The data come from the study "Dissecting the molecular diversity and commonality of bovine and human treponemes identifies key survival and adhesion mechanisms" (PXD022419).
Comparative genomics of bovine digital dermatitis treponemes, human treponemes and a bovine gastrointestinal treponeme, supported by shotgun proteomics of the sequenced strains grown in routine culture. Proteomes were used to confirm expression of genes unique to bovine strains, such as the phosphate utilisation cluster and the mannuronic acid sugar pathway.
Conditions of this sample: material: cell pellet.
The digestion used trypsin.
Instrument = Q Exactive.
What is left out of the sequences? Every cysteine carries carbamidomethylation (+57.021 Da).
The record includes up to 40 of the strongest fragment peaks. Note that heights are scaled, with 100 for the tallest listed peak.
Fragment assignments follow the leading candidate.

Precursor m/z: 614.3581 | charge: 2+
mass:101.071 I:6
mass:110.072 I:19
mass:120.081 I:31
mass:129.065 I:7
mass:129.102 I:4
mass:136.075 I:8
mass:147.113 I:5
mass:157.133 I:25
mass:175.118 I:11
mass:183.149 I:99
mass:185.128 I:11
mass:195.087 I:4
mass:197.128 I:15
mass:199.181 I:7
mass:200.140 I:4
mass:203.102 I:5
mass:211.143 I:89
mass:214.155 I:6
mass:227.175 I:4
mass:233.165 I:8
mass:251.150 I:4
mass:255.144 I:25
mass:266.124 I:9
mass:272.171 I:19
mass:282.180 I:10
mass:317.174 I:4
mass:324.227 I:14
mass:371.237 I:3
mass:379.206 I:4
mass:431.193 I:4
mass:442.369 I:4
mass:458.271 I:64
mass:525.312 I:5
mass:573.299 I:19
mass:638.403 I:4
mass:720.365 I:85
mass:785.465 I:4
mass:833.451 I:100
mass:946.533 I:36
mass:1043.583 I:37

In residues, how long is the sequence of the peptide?
It contains 11 residues.

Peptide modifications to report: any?
No modifications to list.

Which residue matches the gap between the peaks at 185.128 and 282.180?
The peaks are 97.052 apart, matching proline (P) with residue mass 97.053.

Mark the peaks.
{"y1 +R": 175.118, "y2 +P": 272.171, "y3 +V": 371.237, "y4 +S": 458.271, "y5 +D": 573.299, "y6 +F": 720.365, "y7 +I": 833.451, "y8 +L": 946.533, "y9 +P": 1043.583, "b2 +AL": 185.128, "b3 +P": 282.180, "y2-NH3": 255.144, "a2": 157.133, "int. LP-CO": 183.149, "int. VP": 197.128, "int. LI-CO": 199.181, "int. LP": 211.143, "int. LI": 227.175, "int. LPL": 324.227, "F immonium": 120.081}

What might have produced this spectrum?
#1 ALPLIFDSVPR: 0.99

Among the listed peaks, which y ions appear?
y1, y2, y3, y4, y5, y6, y7, y8 and y9.

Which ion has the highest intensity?
Peak at m/z 833.451, assigned y7: the last 7 residues (IFDSVPR), charge 1+.

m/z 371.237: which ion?
The identity of the m/z 371.237 peak is y3: the last 3 residues (VPR), charge 1+.

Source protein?
TatD family hydrolase (HMPREF9195_00987, A0AA87TF85, Treponema medium), residues 159 to 169.